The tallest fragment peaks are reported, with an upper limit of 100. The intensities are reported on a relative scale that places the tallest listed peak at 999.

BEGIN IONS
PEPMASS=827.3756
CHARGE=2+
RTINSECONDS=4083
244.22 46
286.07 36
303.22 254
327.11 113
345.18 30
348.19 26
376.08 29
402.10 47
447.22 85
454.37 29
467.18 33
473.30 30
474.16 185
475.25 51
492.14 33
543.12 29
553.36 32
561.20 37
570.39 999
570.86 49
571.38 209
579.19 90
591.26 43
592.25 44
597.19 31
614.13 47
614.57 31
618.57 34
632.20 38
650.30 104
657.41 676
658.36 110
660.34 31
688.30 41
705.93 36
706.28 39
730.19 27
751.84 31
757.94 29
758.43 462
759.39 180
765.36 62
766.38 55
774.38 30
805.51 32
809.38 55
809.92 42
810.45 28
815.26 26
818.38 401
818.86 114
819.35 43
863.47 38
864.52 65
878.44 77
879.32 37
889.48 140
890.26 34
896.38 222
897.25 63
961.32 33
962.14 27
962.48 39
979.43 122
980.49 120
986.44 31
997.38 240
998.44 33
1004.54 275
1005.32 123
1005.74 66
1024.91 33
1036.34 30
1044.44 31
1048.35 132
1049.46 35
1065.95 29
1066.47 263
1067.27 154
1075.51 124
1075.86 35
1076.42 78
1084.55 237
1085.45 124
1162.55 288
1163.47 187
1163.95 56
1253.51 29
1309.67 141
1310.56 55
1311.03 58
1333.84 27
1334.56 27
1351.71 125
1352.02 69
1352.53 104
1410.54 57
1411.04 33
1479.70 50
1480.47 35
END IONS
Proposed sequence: DQTFSADMTSPAVQR (0.99)
Modified residues: none
Elemental formula: C68H108N20O26S
Theoretical neutral mass: 1652.7464 Da
Matched intensity: 66%
Bonds covered: 12 of 14
Source protein: Aminopeptidase N (AB1Y20_007280, A0AB34IX24)
Ion assignments:
y5	570.39
y6	657.41
y7	758.43
p-H2O²⁺	818.38
y11	1162.55
y9	1004.54
b10-H2O	1066.47
y2	303.22
b9	997.38
b10	1084.55
b8	896.38
b4-H2O	474.16
y7+i	759.39
y12	1309.67
y8	889.48
b13	1351.71
y10	1075.51
b10+i	1085.45
b9-H2O	979.43
b3-H2O	327.11
y6+i	658.36
b6	650.30
b5	579.19
b8-H2O	878.44
b8+i	897.25
b7	765.36
y12+i	1310.56
b14	1479.70
b2	244.22
b5-H2O	561.20
b9+i	998.44
y5-NH3	553.36
y9-H2O	986.44
y4	473.30
b3	345.18
b13-NH3	1334.56

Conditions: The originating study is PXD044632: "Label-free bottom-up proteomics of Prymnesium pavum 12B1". organism=Prymnesium parvum. Sample details: strain: 12B1; material: lyophilized cell pellet; extract: tryptic peptides (urea/SDS lysate). The sample was digested using trypsin. These are CID spectra acquired on Orbitrap Fusion. Fragment tolerance: 0.5 m/z.